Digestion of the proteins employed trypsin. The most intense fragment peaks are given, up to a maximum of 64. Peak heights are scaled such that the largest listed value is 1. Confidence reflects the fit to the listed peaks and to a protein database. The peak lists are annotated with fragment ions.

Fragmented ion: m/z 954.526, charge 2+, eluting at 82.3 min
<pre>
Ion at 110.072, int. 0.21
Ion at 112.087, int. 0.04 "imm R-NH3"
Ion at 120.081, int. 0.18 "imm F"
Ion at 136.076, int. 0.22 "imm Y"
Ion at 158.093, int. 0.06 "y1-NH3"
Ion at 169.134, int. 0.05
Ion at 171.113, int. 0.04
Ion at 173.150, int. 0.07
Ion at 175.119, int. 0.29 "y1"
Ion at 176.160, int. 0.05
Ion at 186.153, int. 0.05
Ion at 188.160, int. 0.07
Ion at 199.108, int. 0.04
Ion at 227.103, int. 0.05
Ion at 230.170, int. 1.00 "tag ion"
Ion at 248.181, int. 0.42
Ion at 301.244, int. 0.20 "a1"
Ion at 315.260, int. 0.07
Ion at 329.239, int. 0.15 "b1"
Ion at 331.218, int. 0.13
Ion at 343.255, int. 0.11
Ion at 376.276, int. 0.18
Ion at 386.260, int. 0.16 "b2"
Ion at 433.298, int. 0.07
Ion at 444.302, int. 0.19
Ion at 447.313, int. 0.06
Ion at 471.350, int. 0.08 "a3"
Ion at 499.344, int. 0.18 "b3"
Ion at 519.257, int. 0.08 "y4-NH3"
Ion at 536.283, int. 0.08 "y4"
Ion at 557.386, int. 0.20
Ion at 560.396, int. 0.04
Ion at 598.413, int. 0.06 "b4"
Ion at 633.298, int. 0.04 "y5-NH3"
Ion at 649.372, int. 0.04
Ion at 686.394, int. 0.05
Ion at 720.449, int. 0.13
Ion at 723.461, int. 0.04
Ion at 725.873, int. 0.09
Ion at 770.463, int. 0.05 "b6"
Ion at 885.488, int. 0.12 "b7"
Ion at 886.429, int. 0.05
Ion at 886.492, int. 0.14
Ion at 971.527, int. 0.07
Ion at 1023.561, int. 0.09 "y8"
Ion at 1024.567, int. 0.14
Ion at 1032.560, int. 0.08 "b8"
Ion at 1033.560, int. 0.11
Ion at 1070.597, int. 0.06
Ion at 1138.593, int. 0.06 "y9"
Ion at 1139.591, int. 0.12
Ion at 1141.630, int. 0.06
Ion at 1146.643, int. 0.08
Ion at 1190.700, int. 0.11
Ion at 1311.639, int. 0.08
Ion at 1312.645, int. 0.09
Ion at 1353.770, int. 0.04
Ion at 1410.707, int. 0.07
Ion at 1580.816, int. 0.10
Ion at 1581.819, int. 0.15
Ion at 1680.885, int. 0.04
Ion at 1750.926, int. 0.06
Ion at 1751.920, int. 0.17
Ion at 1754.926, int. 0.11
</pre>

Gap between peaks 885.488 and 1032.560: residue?
The step is 147.072; phenylalanine (F) has residue mass 147.068 and matches it.

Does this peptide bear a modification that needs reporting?
Reportable modification: yes; a TMT 6/10/11-plex tag on the N-terminus.

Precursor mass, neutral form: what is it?
It is 1907.037 Da, since (m/z − 1.00728) × 2 gives that value.

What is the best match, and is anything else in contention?
(+229.16)-VGLVGDDFIINPTYR (99%)